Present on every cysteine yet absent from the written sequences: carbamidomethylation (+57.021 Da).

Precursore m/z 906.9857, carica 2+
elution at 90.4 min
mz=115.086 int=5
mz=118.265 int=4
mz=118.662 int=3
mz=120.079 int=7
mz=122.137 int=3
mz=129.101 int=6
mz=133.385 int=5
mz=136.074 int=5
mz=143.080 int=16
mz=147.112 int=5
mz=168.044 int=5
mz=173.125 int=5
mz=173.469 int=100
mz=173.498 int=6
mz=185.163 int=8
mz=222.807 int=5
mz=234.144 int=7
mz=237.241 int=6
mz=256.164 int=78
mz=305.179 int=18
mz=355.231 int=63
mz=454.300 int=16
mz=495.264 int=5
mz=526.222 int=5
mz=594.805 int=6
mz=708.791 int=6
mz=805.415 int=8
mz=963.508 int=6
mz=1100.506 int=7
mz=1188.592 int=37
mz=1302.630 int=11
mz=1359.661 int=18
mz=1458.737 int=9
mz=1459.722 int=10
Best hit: [Carbamyl]-VLVVGNPANTNCLIASK, highly likely, 85%
Molecular formula: C77H133N23O25S
Calculated monoisotopic mass: 1811.9564 Da
Explained intensity: 60%
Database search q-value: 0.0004
Precursor neutral mass: 1811.957 Da
Order not fixed by the main ion series: P7-T10, N11-I14
Interpreted peaks:
mz=115.086 int=5 (a1)
mz=118.265 int=4 (unknown)
mz=118.662 int=3 (unknown)
mz=120.079 int=7 (unknown)
mz=122.137 int=3 (unknown)
mz=129.101 int=6 (y1-H2O)
mz=133.385 int=5 (unknown)
mz=136.074 int=5 (unknown)
mz=143.080 int=16 (b1)
mz=147.112 int=5 (y1)
mz=168.044 int=5 (unknown)
mz=173.125 int=5 (unknown)
mz=173.469 int=100 (unknown)
mz=173.498 int=6 (unknown)
mz=185.163 int=8 (unknown)
mz=222.807 int=5 (unknown)
mz=234.144 int=7 (y2)
mz=237.241 int=6 (unknown)
mz=256.164 int=78 (b2)
mz=305.179 int=18 (y3)
mz=355.231 int=63 (b3)
mz=454.300 int=16 (b4)
mz=495.264 int=5 (unknown)
mz=526.222 int=5 (unknown)
mz=594.805 int=6 (y11++)
mz=708.791 int=6 (unknown)
mz=805.415 int=8 (y7)
mz=963.508 int=6 (unknown)
mz=1100.506 int=7 (unknown)
mz=1188.592 int=37 (y11)
mz=1302.630 int=11 (y12)
mz=1359.661 int=18 (y13)
mz=1458.737 int=9 (y14)
mz=1459.722 int=10 (unknown)

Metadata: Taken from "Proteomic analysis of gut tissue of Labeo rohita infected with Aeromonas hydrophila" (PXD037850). The sample is from Labeo rohita. Experimental condition: material: intestine tissue; treatment: vehicle (PBS injection); time: 48 hours post infection. Digestion enzyme: trypsin. The spectra come from Orbitrap Fusion, and fragmentation was by HCD.